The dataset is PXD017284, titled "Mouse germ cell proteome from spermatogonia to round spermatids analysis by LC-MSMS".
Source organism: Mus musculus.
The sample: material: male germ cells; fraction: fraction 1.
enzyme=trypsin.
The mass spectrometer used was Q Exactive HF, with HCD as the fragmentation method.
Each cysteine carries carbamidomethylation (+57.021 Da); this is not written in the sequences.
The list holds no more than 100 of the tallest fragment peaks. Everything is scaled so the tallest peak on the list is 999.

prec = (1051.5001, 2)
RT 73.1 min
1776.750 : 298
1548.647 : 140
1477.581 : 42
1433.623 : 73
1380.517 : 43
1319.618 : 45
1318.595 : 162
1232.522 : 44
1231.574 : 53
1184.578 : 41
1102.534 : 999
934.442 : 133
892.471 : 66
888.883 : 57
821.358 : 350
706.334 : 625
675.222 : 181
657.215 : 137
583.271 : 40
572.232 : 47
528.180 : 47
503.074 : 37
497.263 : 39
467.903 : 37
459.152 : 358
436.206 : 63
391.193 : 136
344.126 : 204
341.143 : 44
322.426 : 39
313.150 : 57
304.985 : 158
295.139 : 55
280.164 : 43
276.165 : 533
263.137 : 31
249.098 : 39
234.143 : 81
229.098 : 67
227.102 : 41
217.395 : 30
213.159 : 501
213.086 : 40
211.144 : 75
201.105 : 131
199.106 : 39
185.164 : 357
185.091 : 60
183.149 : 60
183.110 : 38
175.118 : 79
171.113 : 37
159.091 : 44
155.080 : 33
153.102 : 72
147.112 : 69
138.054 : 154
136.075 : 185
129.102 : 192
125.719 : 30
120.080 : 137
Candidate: LVLPMDDSEPALN[Deamidated]SLDDTR (prob. 99%)
Modifications: deamidation on N13; Calculated monoisotopic mass: 2100.9885 Da; Mass error: -1.4 ppm; Backbone bonds with an ion: 13 of 18; Protein match: Sodium/hydrogen exchanger 6 (Slc9a6, A1L3P4); Species: Mus musculus; Observed mass: 2100.986 Da; Residues whose order the peaks leave open: L1-V2, P4-M5, P10-A11, S14-D16
Fragment matches: y(1) 175.118; internal LP-CO 183.149; a(2) 185.164; internal EP-CO 199.106; internal PM-CO 201.105; internal LP 211.144; b(2) 213.159; internal EP 227.102; internal PM 229.098; y(2) 276.165; internal PMD 344.126; y(3) 391.193; internal PMDD 459.152; internal PMDDSE 675.222; y(6) 706.334; y(7) 821.358; y(16)++ 888.883; y(8) 934.442; y(10) 1102.534; y(11) 1231.574; y(12) 1318.595; y(13) 1433.623; y(14) 1548.647; y(16) 1776.750